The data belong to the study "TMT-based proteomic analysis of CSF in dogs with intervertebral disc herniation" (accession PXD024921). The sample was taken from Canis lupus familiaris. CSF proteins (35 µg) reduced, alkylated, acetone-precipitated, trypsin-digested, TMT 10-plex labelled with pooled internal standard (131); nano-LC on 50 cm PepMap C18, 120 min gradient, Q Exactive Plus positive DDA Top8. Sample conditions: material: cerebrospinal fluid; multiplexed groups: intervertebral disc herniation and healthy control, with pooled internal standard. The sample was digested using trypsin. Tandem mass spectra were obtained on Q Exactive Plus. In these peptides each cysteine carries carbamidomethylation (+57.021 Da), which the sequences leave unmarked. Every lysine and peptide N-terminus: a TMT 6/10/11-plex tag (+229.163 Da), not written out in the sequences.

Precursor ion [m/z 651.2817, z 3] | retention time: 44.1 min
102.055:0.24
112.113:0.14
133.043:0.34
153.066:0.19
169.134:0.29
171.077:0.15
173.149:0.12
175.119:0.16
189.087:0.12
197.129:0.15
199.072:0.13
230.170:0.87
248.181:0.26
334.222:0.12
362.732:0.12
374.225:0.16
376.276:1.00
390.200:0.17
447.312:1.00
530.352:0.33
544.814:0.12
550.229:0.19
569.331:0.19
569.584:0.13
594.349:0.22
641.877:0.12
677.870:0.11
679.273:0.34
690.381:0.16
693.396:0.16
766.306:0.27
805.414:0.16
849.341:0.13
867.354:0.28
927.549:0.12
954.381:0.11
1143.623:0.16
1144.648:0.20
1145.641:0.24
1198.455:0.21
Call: CCESTSEDCM(ox)AK (very strong, 99%)
Elemental formula: C69[13C]8H128N18[15N]2O30S4
Error: +1.8 ppm
Bond coverage: 10 of 11
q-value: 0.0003
Source protein: Vitamin D-binding protein (GC, A0A8P0TJY2)
Organism: Canis lupus
Precursor neutral mass: 1950.823 Da
Matched peaks: 376.276 = y1, 447.312 = y2, 594.349 = y3, 390.200 = b1, 550.229 = b2, 679.273 = b3, 766.306 = b4, 867.354 = b5, 954.381 = b6, 1198.455 = b8, 530.352 = y3-CH4SO, 690.381 = y4-CH4SO, 849.341 = b5-H2O, 171.077 = internal-ST-H2O, 189.087 = internal-ST, 102.055 = E immonium, 133.043 = C(cam) immonium, 230.170 = cleaved tag